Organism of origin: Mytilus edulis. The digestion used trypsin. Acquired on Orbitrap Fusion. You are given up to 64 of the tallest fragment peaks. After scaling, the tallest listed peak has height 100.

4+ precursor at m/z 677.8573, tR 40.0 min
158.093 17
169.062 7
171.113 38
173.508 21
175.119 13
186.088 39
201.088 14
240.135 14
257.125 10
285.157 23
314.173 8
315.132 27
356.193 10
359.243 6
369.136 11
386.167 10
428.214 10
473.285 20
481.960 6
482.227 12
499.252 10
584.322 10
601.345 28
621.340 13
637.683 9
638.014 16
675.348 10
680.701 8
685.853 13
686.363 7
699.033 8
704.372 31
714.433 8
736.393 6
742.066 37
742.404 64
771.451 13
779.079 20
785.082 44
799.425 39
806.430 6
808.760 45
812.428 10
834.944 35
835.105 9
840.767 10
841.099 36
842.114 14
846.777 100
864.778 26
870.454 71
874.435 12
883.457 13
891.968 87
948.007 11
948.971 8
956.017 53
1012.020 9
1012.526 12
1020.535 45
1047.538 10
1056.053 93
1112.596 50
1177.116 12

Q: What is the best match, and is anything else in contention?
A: VANAELAEKNANLERENAGLQNALR, probability 0.99

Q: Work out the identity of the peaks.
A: [(175.119, "y1"), (359.243, "y3"), (473.285, "y4"), (601.345, "y5"), (714.433, "y6"), (771.451, "y7"), (621.340, "y11^2+"), (742.404, "y13^2+"), (799.425, "y14^2+"), (834.944, "y15^2+"), (891.968, "y16^2+"), (956.017, "y17^2+"), (637.683, "y17^3+"), (1020.535, "y18^2+"), (1056.053, "y19^2+"), (704.372, "y19^3+"), (1112.596, "y20^2+"), (742.066, "y20^3+"), (1177.116, "y21^2+"), (785.082, "y21^3+"), (808.760, "y22^3+"), (846.777, "y23^3+"), (870.454, "y24^3+"), (171.113, "b2"), (285.157, "b3"), (356.193, "b4"), (812.428, "b15^2+"), (158.093, "y1-17"), (584.322, "y5-17"), (883.457, "y16-17^2+"), (1012.020, "y18-17^2+"), (1047.538, "y19-17^2+"), (186.088, "internal AN"), (201.088, "internal AE"), (257.125, "internal ANA"), (314.173, "internal AEL"), (315.132, "internal NAE"), (386.167, "internal ANAE"), (428.214, "internal NAEL"), (638.014, "y17^3+ 13C"), (1012.526, "y18-17^2+ 13C")]

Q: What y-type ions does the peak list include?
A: y1, y3, y4, y5, y6, y7, y11, y13, y14, y15, y16, y17, y18, y19, y20, y21, y22, y23 and y24.

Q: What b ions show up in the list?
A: b2, b3, b4 and b15.

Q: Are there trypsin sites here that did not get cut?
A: 2 altogether: after K9 and R15.

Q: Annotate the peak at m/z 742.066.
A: m/z 742.066 is due to y20^3+, that is, the last 20 residues (LAEKNANLERENAGLQNALR), charge 3+.